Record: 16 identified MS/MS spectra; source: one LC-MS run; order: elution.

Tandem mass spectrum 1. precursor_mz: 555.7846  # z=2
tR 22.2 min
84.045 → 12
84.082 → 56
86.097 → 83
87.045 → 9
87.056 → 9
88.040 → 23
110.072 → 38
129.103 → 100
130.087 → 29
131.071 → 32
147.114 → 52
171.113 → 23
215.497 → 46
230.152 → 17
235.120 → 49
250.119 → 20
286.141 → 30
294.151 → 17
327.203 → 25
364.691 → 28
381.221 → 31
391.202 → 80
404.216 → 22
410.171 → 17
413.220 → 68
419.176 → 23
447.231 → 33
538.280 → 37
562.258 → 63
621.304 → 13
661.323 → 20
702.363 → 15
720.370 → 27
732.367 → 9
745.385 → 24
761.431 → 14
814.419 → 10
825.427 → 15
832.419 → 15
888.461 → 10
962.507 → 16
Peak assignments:
* 84.08 = imm K-NH3
* 86.10 = imm L/I
* 88.04 = imm D
* 110.07 = imm H
* 129.10 = y1-H2O
* 130.09 = y1-NH3
* 147.11 = y1
* 171.11 = b2
* 230.15 = y2-CH4SO
* 235.12 = int PH
* 286.14 = b3
* 294.15 = y2
* 327.20 = y3-CH4SO
* 364.69 = y6 2+
* 381.22 = y7-CH4SO 2+
* 391.20 = y3
* 404.22 = y7-H2O 2+
* 413.22 = y7 2+
* 621.30 = b6
* 702.36 = b7-H2O
* 720.37 = b7
* 761.43 = y7-CH4SO
* 825.43 = y7
Match: IGDPHTVPM(ox)K (prob. 0.99)

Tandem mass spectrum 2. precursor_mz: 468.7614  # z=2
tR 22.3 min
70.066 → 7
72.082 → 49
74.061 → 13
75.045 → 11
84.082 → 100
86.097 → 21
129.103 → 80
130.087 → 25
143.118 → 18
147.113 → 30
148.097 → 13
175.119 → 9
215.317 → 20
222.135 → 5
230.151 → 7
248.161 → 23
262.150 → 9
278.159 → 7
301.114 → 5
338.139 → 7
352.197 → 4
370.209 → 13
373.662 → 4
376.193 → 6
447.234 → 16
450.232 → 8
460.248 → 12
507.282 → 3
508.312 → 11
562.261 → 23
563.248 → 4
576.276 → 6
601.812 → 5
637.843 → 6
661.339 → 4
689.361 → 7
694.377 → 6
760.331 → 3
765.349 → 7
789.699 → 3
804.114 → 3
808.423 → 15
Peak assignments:
* 74.06 = imm T
* 84.08 = imm K-NH3
* 86.10 = imm L/I
* 129.10 = y1-H2O
* 130.09 = y1-NH3
* 147.11 = y1
* 230.15 = y2-H2O
* 248.16 = y2
* 301.11 = int NAD
* 460.25 = precursor-NH3 2+
* 508.31 = y4
* 576.28 = b5
* 689.36 = b6
* 694.38 = y6
* 808.42 = y7
Match: KNADFITK (prob. 0.99)

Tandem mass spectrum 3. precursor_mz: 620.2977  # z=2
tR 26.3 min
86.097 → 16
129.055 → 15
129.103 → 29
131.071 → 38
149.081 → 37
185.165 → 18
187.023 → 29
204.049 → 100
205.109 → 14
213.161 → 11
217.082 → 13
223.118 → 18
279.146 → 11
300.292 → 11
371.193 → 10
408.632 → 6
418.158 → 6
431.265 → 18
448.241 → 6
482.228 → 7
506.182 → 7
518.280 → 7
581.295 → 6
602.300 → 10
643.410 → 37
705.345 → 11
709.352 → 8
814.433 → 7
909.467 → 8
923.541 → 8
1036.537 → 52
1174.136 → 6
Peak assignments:
* 86.10 = imm L/I
* 129.10 = y1-H2O
* 217.08 = b2
* 418.16 = b4
* 482.23 = y4
* 581.30 = y5
* 709.35 = y6
* 909.47 = y8
Match: SENSIQVSM(ox)TK (prob. 0.90)

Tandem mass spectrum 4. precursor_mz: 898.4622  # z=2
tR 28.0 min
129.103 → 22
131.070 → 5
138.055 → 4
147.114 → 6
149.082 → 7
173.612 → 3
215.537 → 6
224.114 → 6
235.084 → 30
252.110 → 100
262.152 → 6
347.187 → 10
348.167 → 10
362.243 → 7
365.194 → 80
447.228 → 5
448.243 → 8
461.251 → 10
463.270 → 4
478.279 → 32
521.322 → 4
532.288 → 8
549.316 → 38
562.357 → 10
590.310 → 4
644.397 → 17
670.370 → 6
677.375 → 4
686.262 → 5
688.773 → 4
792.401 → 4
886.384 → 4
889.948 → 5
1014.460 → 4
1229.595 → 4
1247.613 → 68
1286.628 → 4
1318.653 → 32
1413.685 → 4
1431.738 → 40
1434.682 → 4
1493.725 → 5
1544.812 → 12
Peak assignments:
* 129.10 = y1-H2O
* 147.11 = y1
* 224.11 = a2
* 235.08 = b2-NH3
* 252.11 = b2
* 347.19 = b3-H2O
* 348.17 = b3-NH3
* 362.24 = y3
* 365.19 = b3
* 461.25 = b4-NH3
* 478.28 = b4
* 521.32 = a5
* 532.29 = b5-NH3
* 549.32 = b5
* 562.36 = y5
* 686.26 = int PTQEDD
* 889.95 = precursor-NH3 2+
* 1229.60 = y11-H2O
* 1247.61 = y11
* 1318.65 = y12
* 1431.74 = y13
* 1434.68 = b13
* 1544.81 = y14
Match: NHILAPTQEDDSIKSK (prob. 0.99)

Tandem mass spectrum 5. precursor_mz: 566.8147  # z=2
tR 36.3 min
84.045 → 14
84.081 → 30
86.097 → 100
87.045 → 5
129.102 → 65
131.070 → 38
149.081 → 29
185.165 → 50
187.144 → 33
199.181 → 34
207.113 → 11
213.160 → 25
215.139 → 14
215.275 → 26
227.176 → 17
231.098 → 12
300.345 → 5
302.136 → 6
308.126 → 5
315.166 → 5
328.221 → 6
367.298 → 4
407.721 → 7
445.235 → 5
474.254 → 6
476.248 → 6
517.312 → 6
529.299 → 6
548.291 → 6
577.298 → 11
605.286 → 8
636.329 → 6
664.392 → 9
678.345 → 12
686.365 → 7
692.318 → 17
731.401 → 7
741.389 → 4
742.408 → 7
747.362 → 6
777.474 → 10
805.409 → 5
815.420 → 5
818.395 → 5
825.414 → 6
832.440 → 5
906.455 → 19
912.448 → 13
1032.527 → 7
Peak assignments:
* 84.05 = imm E-H2O
* 84.08 = imm K-NH3
* 86.10 = imm L/I
* 129.10 = y1-H2O
* 199.18 = a2
* 227.18 = b2
* 328.22 = b3
* 605.29 = y6
* 692.32 = y7
* 805.41 = y8
* 906.46 = y9
Match: ILTLSGSAENK (prob. 0.90)

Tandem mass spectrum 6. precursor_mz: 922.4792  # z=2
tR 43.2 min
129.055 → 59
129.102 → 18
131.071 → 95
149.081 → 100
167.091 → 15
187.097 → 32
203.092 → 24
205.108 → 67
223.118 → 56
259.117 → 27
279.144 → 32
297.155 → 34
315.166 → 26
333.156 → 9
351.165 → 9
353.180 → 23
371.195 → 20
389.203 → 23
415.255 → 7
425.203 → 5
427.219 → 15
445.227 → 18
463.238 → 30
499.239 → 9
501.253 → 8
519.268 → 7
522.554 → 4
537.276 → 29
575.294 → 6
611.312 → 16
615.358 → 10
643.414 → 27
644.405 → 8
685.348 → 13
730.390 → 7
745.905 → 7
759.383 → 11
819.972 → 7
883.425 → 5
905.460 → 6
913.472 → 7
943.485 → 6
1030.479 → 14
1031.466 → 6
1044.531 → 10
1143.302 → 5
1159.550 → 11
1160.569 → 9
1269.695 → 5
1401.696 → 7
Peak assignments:
* 371.20 = y3-NH3
* 463.24 = y8-H2O 2+
* 499.24 = b9-H2O 2+
* 615.36 = y5
* 730.39 = y6
* 913.47 = precursor-H2O 2+
* 943.49 = y8
* 1044.53 = y9
* 1159.55 = y10
* 1401.70 = y12
Match: ITDINKDTNVDLNNVR (prob. 0.90)

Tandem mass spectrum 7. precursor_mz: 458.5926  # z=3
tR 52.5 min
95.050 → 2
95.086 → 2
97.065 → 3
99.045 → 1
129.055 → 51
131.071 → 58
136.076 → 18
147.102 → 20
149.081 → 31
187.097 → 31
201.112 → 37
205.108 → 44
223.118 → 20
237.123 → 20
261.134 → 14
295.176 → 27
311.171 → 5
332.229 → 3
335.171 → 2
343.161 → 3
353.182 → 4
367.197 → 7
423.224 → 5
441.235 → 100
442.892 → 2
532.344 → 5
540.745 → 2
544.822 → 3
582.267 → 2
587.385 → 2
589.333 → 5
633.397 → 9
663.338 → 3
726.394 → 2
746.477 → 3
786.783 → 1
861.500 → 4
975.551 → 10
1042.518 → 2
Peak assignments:
* 332.23 = y3
* 532.34 = y5
* 544.82 = y10 2+
* 633.40 = y6
* 746.48 = y7
* 861.50 = y8
* 975.55 = y9
Match: ADVINDLTSIGKK (prob. 0.90)

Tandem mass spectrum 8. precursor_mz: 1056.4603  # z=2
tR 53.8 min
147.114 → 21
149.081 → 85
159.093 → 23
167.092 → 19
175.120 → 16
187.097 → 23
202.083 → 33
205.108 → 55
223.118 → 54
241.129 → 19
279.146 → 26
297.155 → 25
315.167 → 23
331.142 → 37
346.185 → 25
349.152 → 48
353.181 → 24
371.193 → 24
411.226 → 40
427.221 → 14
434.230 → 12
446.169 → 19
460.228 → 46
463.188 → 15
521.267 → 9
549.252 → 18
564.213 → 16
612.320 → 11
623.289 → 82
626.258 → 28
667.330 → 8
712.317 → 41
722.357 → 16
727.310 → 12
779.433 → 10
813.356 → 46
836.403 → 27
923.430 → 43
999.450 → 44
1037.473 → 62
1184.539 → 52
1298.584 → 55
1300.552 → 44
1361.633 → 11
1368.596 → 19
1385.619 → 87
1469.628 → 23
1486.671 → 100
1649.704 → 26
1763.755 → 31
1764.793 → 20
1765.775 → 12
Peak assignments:
* 175.12 = y1
* 202.08 = b2
* 331.14 = b3-H2O
* 346.19 = y3
* 349.15 = b3
* 446.17 = b4-NH3
* 460.23 = y4
* 463.19 = b4
* 623.29 = y5
* 626.26 = b5
* 722.36 = y6
* 727.31 = b6
* 836.40 = y7
* 923.43 = y8
* 999.45 = y17 2+
* 1037.47 = y9
* 1184.54 = y10
* 1298.58 = y11
* 1368.60 = y12-NH3
* 1385.62 = y12
* 1469.63 = y13-NH3
* 1486.67 = y13
* 1649.70 = y14
* 1763.76 = y15
Match: NSFNYTSNFNSNVYNGNR (prob. 0.99)

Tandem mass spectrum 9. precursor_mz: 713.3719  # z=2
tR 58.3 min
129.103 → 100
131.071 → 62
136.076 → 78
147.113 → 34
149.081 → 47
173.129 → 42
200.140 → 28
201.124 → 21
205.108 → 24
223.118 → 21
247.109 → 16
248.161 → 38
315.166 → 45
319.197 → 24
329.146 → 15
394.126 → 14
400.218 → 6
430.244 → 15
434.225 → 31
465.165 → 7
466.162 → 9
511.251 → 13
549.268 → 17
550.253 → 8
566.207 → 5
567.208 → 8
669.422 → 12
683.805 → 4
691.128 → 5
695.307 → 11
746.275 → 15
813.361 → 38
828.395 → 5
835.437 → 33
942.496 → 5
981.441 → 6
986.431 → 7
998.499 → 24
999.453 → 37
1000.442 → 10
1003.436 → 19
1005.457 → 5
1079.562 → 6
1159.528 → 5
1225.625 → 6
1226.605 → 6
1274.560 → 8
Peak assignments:
* 129.10 = y1-H2O
* 136.08 = imm Y
* 147.11 = y1
* 173.13 = a2
* 201.12 = b2
* 315.17 = b3
* 511.25 = y4
* 835.44 = y7
* 998.50 = y8
* 1225.63 = y10
Match: SINIYPNISYNK (prob. 0.99)

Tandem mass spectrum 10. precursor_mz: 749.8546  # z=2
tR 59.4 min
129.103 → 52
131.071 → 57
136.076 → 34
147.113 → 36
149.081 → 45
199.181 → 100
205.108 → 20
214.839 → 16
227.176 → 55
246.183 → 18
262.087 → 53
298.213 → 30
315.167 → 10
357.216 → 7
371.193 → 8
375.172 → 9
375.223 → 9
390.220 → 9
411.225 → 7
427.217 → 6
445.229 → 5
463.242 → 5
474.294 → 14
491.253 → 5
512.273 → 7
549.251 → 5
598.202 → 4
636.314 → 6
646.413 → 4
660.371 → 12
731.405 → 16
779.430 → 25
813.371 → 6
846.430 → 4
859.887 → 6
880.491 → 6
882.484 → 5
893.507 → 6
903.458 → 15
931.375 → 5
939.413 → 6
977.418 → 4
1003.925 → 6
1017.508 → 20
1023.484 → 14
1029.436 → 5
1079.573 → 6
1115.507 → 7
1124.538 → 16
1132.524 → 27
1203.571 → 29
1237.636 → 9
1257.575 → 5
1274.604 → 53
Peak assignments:
* 129.10 = y1-H2O
* 147.11 = y1
* 246.18 = y2
* 262.09 = b2
* 375.17 = b3
* 1023.48 = y9
* 1124.54 = y10
* 1237.64 = y11
Match: NM(ox)ITGNNFMDVVK (prob. 0.90)

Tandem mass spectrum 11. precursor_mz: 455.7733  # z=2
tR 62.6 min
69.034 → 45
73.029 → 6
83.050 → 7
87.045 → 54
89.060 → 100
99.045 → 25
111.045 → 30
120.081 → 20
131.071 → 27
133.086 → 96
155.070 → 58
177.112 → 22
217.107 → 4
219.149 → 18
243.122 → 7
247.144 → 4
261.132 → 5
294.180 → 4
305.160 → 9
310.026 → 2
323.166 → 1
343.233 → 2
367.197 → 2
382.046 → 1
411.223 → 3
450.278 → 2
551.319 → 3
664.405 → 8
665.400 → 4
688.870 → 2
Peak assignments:
* 120.08 = imm F
* 219.15 = a2
* 247.14 = b2
* 294.18 = y2
* 450.28 = y4
* 551.32 = y5
* 664.41 = y6
Match: FVITGVFK (prob. 0.90)

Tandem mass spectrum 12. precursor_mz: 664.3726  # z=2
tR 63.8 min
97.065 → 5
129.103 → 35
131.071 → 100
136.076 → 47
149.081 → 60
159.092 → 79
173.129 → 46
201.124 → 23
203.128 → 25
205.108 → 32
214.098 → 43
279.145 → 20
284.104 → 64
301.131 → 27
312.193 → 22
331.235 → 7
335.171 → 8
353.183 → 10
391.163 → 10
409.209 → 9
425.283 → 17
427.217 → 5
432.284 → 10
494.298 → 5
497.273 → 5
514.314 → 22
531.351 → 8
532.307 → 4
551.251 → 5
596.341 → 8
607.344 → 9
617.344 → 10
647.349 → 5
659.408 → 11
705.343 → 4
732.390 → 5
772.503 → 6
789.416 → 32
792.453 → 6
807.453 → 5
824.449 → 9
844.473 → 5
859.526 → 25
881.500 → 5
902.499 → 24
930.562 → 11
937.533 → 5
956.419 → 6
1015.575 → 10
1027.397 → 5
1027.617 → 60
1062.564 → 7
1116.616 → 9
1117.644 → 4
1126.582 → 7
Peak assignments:
* 129.10 = y1-H2O
* 159.09 = imm W
* 201.12 = y2-NH3
* 284.10 = b2-NH3
* 301.13 = b2
* 331.24 = y3
* 432.28 = y4
* 497.27 = int PASIQ
* 514.31 = y10 2+
* 531.35 = y5
* 596.34 = int PASIQV
* 659.41 = y6
* 772.50 = y7
* 859.53 = y8
* 930.56 = y9
* 1027.62 = y10
Match: WNPASIQVTLAK (prob. 0.99)

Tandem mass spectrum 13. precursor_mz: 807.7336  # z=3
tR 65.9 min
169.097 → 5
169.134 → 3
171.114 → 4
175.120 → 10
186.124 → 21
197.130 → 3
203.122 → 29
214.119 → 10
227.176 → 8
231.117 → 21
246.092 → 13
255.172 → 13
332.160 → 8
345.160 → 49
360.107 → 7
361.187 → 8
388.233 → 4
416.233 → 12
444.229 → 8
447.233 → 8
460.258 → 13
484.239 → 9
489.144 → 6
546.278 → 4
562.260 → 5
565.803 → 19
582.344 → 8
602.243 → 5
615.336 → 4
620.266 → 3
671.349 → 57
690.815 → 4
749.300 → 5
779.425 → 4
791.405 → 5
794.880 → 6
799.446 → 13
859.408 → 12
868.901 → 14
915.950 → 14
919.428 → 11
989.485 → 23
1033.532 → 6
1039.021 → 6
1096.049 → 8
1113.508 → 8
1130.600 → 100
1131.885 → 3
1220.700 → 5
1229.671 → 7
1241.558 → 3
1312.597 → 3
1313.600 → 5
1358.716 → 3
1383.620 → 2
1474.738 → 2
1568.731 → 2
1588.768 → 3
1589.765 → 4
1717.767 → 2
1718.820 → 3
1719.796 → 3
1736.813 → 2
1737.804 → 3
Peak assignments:
* 169.13 = int VP-CO
* 175.12 = y1
* 186.12 = int NV-CO
* 197.13 = int VP
* 203.12 = a2
* 214.12 = int NV
* 231.12 = b2
* 246.09 = int MN
* 332.16 = int PYA
* 345.16 = b3
* 360.11 = int EDD
* 361.19 = int NVF
* 388.23 = y3
* 416.23 = a4
* 444.23 = b4
* 460.26 = int PYAK
* 565.80 = y10 2+
* 615.34 = y11 2+
* 671.35 = y6
* 794.88 = y14 2+
* 799.45 = y7
* 859.41 = y15 2+
* 915.95 = y16 2+
* 989.49 = y17 2+
* 1039.02 = y18 2+
* 1096.05 = y19 2+
* 1130.60 = y10
* 1229.67 = y11
* 1358.72 = y12
* 1588.77 = y14
* 1589.77 = y14 isotope
Match: VMNVFLEDDEVPYAKPGENVR (prob. 0.99)

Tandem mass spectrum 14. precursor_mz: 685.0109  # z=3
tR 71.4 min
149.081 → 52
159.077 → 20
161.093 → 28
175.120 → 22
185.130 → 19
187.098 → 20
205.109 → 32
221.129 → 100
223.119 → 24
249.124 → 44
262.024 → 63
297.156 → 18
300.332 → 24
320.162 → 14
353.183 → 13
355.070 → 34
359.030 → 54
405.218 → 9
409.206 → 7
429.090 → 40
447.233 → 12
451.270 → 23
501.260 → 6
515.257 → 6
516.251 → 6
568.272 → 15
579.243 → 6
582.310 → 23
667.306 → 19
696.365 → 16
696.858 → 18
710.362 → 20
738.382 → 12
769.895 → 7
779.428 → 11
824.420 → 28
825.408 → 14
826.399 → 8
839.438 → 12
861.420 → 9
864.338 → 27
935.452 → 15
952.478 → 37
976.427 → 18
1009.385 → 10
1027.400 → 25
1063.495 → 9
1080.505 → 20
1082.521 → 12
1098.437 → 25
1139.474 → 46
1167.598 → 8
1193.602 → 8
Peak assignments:
* 159.08 = a2
* 175.12 = y1
* 451.27 = y3
* 515.26 = b5
* 582.31 = y4
* 696.37 = y11 2+
* 710.36 = y5
* 769.90 = y12 2+
* 824.42 = y6
* 935.45 = y7-NH3
* 952.48 = y7
* 1063.50 = y8-NH3
* 1080.51 = y8
* 1193.60 = y9
Match: GELNTFPTLQQNQMYIR (prob. 0.99)

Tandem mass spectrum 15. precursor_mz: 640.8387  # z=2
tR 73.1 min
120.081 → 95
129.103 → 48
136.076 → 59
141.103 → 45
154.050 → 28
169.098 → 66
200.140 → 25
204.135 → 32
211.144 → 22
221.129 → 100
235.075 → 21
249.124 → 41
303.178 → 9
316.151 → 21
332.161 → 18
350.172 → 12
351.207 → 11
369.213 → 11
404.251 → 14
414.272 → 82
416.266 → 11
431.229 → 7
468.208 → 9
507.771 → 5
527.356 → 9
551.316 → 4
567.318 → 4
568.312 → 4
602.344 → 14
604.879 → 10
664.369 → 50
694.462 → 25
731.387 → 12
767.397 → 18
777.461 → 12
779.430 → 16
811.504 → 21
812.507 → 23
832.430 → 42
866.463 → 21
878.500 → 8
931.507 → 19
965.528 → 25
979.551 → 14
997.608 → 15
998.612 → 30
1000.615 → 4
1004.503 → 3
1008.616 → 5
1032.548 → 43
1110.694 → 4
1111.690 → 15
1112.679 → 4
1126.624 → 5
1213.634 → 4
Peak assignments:
* 129.10 = y1-H2O
* 136.08 = imm Y
* 316.15 = b3
* 404.25 = y4
* 567.32 = y5
* 664.37 = y6
* 777.46 = y7
* 878.50 = y8
* 965.53 = y9
Match: (ac)-SSVSTLPYIGSK (prob. 0.98)
Likely interfering peptide: APLSVGNILPIGK, charge 2, m/z 639.89; its peaks: b2 169.10, y2 204.14, b4 369.21, y4 414.27, y5 527.36, y8 811.50, y10 997.61, y11 1110.69

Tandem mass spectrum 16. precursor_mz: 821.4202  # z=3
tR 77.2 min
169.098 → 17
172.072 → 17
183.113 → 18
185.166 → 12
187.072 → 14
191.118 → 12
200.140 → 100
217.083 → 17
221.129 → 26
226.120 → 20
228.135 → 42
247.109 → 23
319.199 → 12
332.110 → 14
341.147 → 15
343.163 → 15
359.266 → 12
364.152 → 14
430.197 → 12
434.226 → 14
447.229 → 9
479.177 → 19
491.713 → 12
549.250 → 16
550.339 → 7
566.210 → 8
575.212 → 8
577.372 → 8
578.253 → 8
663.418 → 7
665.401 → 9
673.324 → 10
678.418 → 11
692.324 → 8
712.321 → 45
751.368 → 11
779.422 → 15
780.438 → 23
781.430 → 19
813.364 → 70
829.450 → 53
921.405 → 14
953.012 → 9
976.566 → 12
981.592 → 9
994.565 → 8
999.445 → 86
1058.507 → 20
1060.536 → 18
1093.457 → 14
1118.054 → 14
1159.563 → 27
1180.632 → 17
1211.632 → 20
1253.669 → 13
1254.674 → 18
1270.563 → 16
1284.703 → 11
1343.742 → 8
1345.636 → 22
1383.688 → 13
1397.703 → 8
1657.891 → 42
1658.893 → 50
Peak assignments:
* 200.14 = a2
* 228.14 = b2
* 332.11 = int DSE
* 343.16 = b3
* 364.15 = int SEF
* 430.20 = b4
* 479.18 = int DSEF
* 829.45 = y13 2+
* 1118.05 = y18 2+
* 1657.89 = y13
* 1658.89 = y13 isotope
Match: NLDSEFVPFEEKEIFSLYKK (prob. 0.90)

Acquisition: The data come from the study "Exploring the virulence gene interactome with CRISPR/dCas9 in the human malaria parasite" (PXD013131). The analysed material came from Plasmodium falciparum 3D7. Sample conditions: strain: 3D7. Digestion: trypsin. How were the spectra acquired? On Q Exactive HF-X, using HCD.